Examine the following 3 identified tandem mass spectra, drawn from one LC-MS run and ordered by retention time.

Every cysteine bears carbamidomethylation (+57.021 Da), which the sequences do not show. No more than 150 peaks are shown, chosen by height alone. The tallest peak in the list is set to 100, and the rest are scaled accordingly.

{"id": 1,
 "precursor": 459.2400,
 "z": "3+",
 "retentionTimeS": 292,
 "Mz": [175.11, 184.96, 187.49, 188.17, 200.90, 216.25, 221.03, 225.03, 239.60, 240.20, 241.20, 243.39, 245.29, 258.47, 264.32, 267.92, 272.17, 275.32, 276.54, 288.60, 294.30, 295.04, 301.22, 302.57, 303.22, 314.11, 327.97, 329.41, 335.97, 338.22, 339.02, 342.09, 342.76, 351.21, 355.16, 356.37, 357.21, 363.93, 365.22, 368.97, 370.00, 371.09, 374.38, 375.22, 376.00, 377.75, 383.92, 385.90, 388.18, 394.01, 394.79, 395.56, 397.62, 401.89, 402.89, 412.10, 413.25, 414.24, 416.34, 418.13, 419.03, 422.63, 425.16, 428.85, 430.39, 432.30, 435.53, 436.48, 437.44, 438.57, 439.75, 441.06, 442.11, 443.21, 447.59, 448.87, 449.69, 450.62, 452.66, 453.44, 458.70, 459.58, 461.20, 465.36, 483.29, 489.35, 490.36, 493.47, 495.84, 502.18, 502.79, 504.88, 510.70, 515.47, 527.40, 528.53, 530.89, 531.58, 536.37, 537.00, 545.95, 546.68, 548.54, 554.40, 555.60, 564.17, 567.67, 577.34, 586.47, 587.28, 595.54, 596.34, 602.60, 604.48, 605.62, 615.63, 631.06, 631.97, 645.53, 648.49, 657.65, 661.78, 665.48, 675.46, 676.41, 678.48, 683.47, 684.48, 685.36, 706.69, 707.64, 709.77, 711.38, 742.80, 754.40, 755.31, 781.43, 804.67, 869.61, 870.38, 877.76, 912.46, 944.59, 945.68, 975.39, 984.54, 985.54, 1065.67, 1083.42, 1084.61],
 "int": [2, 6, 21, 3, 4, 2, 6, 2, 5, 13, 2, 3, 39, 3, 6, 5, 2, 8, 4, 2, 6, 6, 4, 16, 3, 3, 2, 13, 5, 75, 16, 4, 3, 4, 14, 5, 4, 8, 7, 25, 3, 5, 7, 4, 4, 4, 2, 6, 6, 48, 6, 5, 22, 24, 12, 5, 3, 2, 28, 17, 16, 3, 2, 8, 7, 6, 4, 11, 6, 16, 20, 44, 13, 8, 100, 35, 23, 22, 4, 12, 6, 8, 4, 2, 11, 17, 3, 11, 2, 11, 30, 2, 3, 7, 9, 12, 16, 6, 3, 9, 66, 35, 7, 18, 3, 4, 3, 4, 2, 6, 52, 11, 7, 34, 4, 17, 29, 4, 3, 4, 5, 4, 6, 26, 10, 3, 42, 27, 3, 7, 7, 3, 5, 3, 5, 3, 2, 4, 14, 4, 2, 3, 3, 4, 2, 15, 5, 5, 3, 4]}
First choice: EGVSKAEADDVKK, probability 98%
PTMs: none
Calculated mass: 1374.6991 Da
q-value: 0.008
Neutral mass: 1374.698 Da
Labelled peaks: y2 275.32; y3 374.38; y4 489.35; y4^2 245.29; y5 604.48; y6 675.46; y6^2 338.22; y8^2 438.57; y10^2 545.95; y11^2 595.54; y11^3 397.62; b12^2 615.63; y7-H2O^2 394.01; y10-H2O^2 537.00; b4-H2O 355.16; b5-H2O 483.29; b6-H2O 554.40; b7-H2O 683.47; b10-H2O 984.54; b10^2 or y9^2 502.18; parent-H2O^3 453.44; y4 M+1 490.36; b6-H2O M+1 555.60; y5 M+1 605.62; y6 M+1 676.41; b10-H2O M+1 985.54

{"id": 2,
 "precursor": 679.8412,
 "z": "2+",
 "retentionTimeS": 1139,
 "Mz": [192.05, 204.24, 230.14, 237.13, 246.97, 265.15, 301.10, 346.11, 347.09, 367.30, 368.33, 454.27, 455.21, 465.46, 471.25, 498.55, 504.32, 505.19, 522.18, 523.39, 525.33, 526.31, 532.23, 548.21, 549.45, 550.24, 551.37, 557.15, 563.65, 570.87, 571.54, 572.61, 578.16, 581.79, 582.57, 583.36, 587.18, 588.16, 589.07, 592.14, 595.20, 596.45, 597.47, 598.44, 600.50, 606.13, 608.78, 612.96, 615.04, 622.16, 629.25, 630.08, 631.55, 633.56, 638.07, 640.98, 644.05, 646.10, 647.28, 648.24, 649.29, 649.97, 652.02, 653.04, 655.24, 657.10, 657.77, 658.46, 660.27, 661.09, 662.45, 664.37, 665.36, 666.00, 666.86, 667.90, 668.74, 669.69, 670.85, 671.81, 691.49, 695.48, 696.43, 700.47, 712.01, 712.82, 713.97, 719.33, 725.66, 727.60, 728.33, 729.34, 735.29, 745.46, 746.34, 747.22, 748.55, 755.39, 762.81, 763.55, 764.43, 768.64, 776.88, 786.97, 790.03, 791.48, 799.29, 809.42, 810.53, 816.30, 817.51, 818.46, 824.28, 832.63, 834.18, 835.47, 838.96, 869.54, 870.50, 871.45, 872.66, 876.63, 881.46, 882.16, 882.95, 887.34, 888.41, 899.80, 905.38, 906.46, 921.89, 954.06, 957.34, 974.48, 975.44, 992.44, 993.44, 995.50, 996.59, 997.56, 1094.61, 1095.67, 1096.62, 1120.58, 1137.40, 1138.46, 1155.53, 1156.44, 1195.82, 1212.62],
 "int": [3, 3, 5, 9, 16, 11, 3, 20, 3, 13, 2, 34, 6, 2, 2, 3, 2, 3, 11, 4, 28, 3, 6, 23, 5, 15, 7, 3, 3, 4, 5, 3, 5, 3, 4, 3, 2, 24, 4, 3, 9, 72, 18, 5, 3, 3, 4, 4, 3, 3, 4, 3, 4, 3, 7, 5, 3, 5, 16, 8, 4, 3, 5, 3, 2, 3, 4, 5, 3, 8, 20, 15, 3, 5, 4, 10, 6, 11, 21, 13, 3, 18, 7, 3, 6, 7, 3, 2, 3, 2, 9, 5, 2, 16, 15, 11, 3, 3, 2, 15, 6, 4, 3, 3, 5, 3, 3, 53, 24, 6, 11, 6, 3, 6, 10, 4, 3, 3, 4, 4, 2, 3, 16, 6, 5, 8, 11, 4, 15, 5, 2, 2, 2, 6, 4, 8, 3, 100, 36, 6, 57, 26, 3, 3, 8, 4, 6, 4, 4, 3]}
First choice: YTVWNVAASYGK, probability 99%
PTMs: none
Calculated mass: 1357.6667 Da
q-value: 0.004
Neutral mass: 1357.668 Da
Labelled peaks: y2 204.24; y3 367.30; y4 454.27; y5 525.33; y6 596.45; y7 695.48; y8 809.42; y9 995.50; y10 1094.61; b2 265.15; b4 550.24; b5 664.37; b6 763.55; b8 905.38; b9 992.44; b10 1155.53; b11 1212.62; y8-H2O 791.48; b5-NH3 647.28; b6-H2O 745.46; b7-NH3 817.51; b8-NH3 888.41; b9-H2O 974.48; a2 237.13; parent-H2O^2 670.85; y3 M+1 368.33; y4 M+1 455.21; y5 M+1 526.31; b4 M+1 551.37; y6 M+1 597.47; b5-NH3 M+1 648.24; b5 M+1 665.36; y7 M+1 696.43; b6 M+1 764.43; y8 M+1 810.53; b7-NH3 M+1 818.46; b8 M+1 906.46; b9 M+1 993.44; y9 M+1 996.59; y10 M+1 1095.67; b10 M+1 1156.44

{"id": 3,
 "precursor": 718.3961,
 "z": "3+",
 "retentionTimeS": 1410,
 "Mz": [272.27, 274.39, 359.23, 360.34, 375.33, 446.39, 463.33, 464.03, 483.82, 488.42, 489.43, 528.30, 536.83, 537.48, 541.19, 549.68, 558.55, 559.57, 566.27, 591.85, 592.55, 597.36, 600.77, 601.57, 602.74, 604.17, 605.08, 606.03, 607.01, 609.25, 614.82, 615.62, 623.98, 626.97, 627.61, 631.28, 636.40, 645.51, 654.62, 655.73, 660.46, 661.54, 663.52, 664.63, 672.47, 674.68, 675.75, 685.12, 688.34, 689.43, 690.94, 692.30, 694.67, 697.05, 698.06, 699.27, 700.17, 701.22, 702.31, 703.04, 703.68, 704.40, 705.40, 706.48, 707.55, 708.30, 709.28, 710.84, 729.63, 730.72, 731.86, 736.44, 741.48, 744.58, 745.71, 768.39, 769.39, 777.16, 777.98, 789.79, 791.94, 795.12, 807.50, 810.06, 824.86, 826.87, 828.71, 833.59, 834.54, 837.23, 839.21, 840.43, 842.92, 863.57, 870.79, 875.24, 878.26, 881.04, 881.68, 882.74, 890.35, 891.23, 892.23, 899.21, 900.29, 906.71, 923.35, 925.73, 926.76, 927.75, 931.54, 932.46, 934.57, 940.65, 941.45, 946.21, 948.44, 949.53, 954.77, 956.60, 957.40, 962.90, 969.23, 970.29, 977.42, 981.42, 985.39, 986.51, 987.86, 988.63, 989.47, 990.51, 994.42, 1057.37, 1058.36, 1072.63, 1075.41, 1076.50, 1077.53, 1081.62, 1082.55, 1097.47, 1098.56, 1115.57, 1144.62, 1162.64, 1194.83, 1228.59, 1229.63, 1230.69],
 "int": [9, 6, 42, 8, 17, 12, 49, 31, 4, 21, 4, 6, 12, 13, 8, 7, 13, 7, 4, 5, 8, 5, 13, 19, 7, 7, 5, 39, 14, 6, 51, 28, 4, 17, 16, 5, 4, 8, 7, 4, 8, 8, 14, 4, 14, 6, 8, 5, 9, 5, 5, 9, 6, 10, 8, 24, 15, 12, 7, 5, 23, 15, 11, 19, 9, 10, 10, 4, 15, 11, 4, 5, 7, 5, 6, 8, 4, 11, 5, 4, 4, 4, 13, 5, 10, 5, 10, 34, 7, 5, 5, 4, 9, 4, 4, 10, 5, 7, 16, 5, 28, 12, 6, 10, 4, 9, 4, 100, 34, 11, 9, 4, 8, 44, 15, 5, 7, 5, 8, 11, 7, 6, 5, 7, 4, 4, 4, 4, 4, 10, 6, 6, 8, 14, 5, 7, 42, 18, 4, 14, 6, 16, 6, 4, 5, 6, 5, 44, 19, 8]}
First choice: IAGSDHSVNISFPVGALITVR, probability 98%
PTMs: none
Calculated mass: 2152.1641 Da
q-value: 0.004
Neutral mass: 2152.166 Da
Labelled peaks: y2 274.39; y3 375.33; y4 488.42; y5 601.57; y6 672.47; y7 729.63; y8 828.71; y9 925.73; y9^2 463.33; y10^2 536.83; y18^2 956.60; b11 1081.62; b12 1228.59; b12^2 614.82; b13^2 663.52; b16^2 777.16; b17^2 833.59; b18^2 890.35; b19^2 940.65; b12-H2O^2 606.03; y4 M+1 489.43; y5 M+1 602.74; y9 M+1 926.76; b11 M+1 1082.55; b12 M+1 1229.63

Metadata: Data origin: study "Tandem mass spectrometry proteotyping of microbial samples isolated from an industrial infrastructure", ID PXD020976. Microbial isolates from water of two industrial radionuclide storage pools were cultured and identified by tandem mass spectrometry proteotyping (phylopeptidomics). Each isolate proteome was analysed to determine its taxonomy, with no experimental comparison between conditions. Proteolysis was carried out with trypsin. Measured on LTQ Orbitrap. MS2 resolution: low (0.5 m/z tolerance).